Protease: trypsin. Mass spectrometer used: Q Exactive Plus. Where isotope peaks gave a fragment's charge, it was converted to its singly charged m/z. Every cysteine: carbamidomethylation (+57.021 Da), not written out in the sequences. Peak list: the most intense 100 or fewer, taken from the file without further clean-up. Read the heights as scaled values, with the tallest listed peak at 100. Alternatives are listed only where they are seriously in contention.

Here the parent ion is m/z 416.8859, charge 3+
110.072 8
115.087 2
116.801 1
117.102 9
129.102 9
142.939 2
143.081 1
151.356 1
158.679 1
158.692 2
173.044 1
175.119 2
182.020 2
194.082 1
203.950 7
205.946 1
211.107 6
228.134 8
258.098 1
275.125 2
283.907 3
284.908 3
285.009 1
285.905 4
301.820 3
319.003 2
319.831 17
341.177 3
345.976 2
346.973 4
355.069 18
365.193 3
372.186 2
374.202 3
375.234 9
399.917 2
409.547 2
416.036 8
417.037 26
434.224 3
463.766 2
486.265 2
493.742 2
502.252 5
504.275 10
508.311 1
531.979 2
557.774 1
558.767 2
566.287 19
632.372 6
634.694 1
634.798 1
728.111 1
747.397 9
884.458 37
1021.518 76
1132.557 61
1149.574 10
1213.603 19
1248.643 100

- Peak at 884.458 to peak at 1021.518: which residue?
  The gap comes to 137.060. The residue that fits is histidine (H), residue mass 137.059.

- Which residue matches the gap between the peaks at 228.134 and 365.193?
  The gap is 137.059, which matches histidine (H), residue mass 137.059.

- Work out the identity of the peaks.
  y1 +R (175.119) | y3 +IS (375.234) | y4 +E (504.275) | y5 +K (632.372) | y6 +D (747.397) | y6^2 (374.202) | y7 +H (884.458) | y8 +H (1021.518) | y8^3 (341.177) | y9 +Q (1149.574) | b2 +VQ (228.134) | b3 +H (365.193) | b4 +H (502.252) | y4-18 (486.265) | y7-17^2 (434.224) | y9-17 (1132.557) | y9-18^2 (566.287) | b2-17 (211.107) | prec (1248.643) | internal-HH (275.125) | immonium H (110.072)

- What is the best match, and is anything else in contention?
  1. VQHHDKEISR: firm